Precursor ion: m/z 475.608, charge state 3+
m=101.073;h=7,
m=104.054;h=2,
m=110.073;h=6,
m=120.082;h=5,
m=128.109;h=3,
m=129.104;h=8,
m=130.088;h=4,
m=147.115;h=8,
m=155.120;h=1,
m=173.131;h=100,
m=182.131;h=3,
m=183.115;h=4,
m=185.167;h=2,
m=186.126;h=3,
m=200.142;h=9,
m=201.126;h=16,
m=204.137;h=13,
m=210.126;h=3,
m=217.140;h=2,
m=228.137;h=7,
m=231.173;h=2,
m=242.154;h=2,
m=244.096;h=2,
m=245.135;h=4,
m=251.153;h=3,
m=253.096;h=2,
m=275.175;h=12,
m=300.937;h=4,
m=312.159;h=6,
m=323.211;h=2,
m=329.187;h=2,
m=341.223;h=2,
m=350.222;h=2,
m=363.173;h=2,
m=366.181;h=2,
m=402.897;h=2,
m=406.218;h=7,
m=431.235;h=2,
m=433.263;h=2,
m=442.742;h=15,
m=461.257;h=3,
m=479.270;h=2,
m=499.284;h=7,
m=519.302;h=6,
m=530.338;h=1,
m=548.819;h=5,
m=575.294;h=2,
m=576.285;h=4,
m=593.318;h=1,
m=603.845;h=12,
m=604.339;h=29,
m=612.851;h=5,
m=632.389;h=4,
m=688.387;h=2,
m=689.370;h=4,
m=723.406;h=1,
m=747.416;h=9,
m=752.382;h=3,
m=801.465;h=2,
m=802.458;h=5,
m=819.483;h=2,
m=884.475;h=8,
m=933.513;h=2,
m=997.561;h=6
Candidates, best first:
#1 SLQVLHDILMAGK, 0.99
Protein: DNA-directed DNA polymerase (dnaX, A0A9Q3SW55)
Location: 251-263
Precursor neutral mass: 1423.802 Da
Stretches of unproven order: S1-L2
Marked peaks: 147.115 (y1), 204.137 (y2), 275.175 (y3), 406.218 (y4), 519.302 (y5), 632.389 (y6), 747.416 (y7), 884.475 (y8), 442.742 (y8++), 997.561 (y9), 499.284 (y9++), 548.819 (y10++), 612.851 (y11++), 201.126 (b2), 329.187 (b3), 129.104 (y1-H2O), 130.088 (y1-NH3), 186.126 (y2-H2O), 603.845 (y11-H2O++), 604.339 (y11-NH3++), 183.115 (b2-H2O), 312.159 (b3-NH3), 173.131 (a2), 200.142 (QV-CO internal), 217.140 (LM-CO internal), 228.137 (QV internal), 242.154 (LQ internal), 245.135 (LM internal), 251.153 (LH internal), 253.096 (HD internal), 341.223 (LQV internal), 350.222 (VLH internal), 366.181 (LHD internal), 479.270 (LHDI internal), 101.073 (immonium Q), 104.054 (immonium M), 110.073 (immonium H)

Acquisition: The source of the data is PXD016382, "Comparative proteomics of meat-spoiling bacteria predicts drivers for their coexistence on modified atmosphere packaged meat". The digestion used trypsin. The spectra come from Q Exactive HF-X, and fragmentation was by HCD.